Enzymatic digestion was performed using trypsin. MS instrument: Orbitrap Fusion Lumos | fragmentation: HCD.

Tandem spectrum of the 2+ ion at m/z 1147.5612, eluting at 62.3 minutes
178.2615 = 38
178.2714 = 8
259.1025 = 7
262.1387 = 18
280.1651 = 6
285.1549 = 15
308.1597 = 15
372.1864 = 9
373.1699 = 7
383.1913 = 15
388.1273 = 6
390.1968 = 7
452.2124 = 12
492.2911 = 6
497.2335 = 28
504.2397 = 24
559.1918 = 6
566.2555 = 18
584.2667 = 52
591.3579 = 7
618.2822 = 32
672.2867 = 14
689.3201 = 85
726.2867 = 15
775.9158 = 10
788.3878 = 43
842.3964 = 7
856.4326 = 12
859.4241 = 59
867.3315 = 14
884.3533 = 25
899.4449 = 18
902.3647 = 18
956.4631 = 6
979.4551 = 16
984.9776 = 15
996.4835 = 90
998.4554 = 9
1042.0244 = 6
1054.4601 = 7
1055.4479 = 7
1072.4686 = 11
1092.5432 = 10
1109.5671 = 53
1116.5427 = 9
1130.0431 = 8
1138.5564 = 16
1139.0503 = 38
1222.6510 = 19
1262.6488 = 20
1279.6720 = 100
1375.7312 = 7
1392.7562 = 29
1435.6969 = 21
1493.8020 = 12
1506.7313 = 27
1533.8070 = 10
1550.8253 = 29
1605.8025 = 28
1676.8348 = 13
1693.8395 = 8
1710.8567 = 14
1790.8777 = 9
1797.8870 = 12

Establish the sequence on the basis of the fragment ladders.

Precursor record: m/z 1147.5612 | charge 2+ | neutral mass 2293.108 Da.

y series, C-terminal end first, starting from the mass of water plus a proton (19.018):
y2 262.1387: +243.1209 = perhaps D + K, or R + S (order unknown)
y3 390.1968: +128.0581 = Q
y4 504.2397: +114.0429 = N
y5 618.2822: +114.0425 = N
y6 689.3201: +71.0379 = A
y7 788.3878: +99.0677 = V
y8 859.4241: +71.0363 = A
y9 996.4835: +137.0594 = H
y10 1109.5671: +113.0836 = L/I
y11 1222.6510: +113.0839 = L/I
y12 1279.6720: +57.0210 = G
y13 1392.7562: +113.0842 = L/I
y14 1493.8020: +101.0458 = T
y15 1550.8253: +57.0233 = G
y16 1710.8567: +160.0314 = C(+57.02)
y17 1797.8870: +87.0303 = S
End of the y ladder to MH+: 496.23 = unidentified residues

b-ion ladder, read starting at the N-terminus, from a single proton (1.007):
b? 383.1913: +382.1840 = unidentified residues
b? 497.2335: +114.0422 = N
b? 584.2667: +87.0332 = S
b? 902.3647: +318.0980 = unidentified residues
b? 1072.4686: +170.1039 = perhaps A + V, or G + L/I (order unknown)
b? 1435.6969: +363.2283 = unidentified residues
b? 1506.7313: +71.0344 = A
b? 1605.8025: +99.0712 = V
b? 1676.8348: +71.0323 = A
b? 1790.8777: +114.0429 = N

These singly charged ions give only part of the sequence: [382.1840 Da]NSC[+57.0215]GTLGLLHAVANNQ[243.1209 Da]. Read L as L or I.

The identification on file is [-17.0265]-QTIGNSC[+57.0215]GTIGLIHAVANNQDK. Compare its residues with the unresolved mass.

382.1840 Da is [-17.0265]-QTIG, whose residues add up to 382.185.
243.1209 Da is DK, whose residues add up to 243.122.
Peptide mass: 2293.112 Da (calculated).

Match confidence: 0.99
Fragment matches:
- 259.1025: int. GNS
- 262.1387: y2
- 285.1549: int. IGN
- 308.1597: b3-H2O
- 372.1864: y3-H2O
- 373.1699: y3-NH3
- 383.1913: b4
- 390.1968: y3
- 497.2335: b5
- 504.2397: y4
- 566.2555: b6-H2O
- 584.2667: b6
- 618.2822: y5
- 672.2867: y6-NH3
- 689.3201: y6
- 726.2867: b7-H2O
- 775.9158: y15++
- 788.3878: y7
- 842.3964: y8-NH3
- 859.4241: y8
- 884.3533: b9-H2O
- 899.4449: y17++
- 902.3647: b9
- 956.4631: y18++
- 979.4551: y9-NH3
- 984.9776: y19++
- 996.4835: y9
- 1054.4601: b11-H2O
- 1055.4479: b11-NH3
- 1072.4686: b11
- 1092.5432: y10-NH3
- 1109.5671: y10
- 1138.5564: parent-H2O++
- 1139.0503: parent-NH3++
- 1222.6510: y11
- 1262.6488: y12-NH3
- 1279.6720: y12
- 1375.7312: y13-NH3
- 1392.7562: y13
- 1435.6969: b14
- 1493.8020: y14
- 1506.7313: b15
- 1533.8070: y15-NH3
- 1550.8253: y15
- 1605.8025: b16
- 1676.8348: b17
- 1693.8395: y16-NH3
- 1710.8567: y16
- 1790.8777: b18
- 1797.8870: y17